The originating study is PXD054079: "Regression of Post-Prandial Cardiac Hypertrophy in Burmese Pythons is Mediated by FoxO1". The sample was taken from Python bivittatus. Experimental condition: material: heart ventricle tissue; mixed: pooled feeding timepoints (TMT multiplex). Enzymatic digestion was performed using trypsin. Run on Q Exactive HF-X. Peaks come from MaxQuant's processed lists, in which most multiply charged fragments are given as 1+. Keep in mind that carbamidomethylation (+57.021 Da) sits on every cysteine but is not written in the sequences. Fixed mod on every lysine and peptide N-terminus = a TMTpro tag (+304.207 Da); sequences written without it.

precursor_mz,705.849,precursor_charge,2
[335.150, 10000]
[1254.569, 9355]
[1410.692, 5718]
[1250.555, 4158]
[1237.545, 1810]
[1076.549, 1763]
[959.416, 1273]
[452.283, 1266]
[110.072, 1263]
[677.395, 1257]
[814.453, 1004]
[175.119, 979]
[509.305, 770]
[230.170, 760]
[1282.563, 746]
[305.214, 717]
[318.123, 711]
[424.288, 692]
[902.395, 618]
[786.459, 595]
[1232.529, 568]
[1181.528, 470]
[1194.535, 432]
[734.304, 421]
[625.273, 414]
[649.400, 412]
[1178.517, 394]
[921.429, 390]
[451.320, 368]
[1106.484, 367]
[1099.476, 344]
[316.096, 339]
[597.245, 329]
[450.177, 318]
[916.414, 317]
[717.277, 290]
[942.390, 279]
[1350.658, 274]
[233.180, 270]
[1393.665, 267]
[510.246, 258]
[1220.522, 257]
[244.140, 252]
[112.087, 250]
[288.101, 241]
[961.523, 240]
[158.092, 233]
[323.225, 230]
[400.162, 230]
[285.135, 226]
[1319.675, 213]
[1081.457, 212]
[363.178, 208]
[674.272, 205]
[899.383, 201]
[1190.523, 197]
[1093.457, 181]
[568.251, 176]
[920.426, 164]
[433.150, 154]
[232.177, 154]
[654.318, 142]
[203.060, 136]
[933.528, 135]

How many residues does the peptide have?
9 residues long.

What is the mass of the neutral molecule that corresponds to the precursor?
1409.683 Da [(m/z − 1.00728) × 2].

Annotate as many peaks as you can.
175.12: y1
335.15: y2
450.18: y3
597.25: y4
734.30: y5
902.40: y7
959.42: y8
452.28: b1
509.31: b2
677.40: b4
814.45: b5
961.52: b6
1076.55: b7
158.09: y1-NH3
318.12: y2-NH3
433.15: y3-NH3
717.28: y5-NH3
942.39: y8-NH3
424.29: a1
649.40: a4
786.46: a5
933.53: a6
1410.69: prec
285.14: int. HF
363.18: int. GPAH
400.16: int. HFD
568.25: int. PAHFD
110.07: imm(H)
112.09: imm(R-NH3)
305.21: cleaved tag

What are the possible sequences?
  FGPAHFDCR 99%